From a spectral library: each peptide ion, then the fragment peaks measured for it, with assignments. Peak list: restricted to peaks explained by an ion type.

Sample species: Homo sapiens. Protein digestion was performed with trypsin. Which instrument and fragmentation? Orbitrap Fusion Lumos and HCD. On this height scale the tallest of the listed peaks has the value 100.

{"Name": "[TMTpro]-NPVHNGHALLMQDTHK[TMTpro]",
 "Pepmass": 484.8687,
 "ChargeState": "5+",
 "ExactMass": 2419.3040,
 "MZ": [110.071,239.113,244.093,252.109,260.106,294.693,305.214,309.130,345.217,354.192,375.133,376.722,377.871,380.167,391.262,402.730,415.565,419.257,433.744,446.189,451.320,457.754,458.247,462.254,466.759,516.311,522.272,530.784,532.280,566.302,587.382,588.379,588.822,602.651,615.379,622.844,645.364,679.387,680.883,689.427,752.437,804.453,923.501,1063.551],
 "int": [31,5,4,9,3,22,11,6,15,16,4,5,7,3,4,5,3,100,6,4,42,5,8,13,6,4,4,32,20,26,5,17,20,9,14,13,6,4,5,6,3,7,3,3],
 "ann": ["H immonium","internal TH","internal QD","internal HN","internal MQ","y2(2+)","tag ion","internal HNG","y3(2+)","b7(3+)","internal MQD","b4(2+)","b8(3+)","internal NGHA","a1","y4(2+)","b9(3+)","b1","b5(2+)","internal HNGH","y1","y5-H2O(2+)","y5-NH3(2+)","b6(2+)","y5(2+)","b2","b7-NH3(2+)","b7(2+)","y6(2+)","b8(2+)","a3","y2","y7(2+)","y13(3+)","b3","b9(2+)","y8(2+)","b10(2+)","y9(2+)","y3","b4","y4","b6","y6"]}
How sure: near certain

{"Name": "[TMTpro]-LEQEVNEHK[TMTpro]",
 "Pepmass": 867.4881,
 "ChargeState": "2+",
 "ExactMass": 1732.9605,
 "MZ": [305.214,390.303,418.299,451.320,547.341,588.379,675.398,699.412,717.421,804.442,831.465,903.510,930.531,1017.554,1018.556,1059.574,1146.595,1170.613,1171.611,1283.655,1316.673],
 "int": [50,19,55,100,46,80,18,12,22,44,45,31,22,24,30,11,38,12,18,17,12],
 "ann": ["tag ion","a1","b1","y1","b2","y2","b3","y3-H2O","y3","b4","y4","b5","y5","b6","b6 isotope","y6","b7","y7-NH3","y7-NH3 isotope","b8","y8"]}
How sure: near certain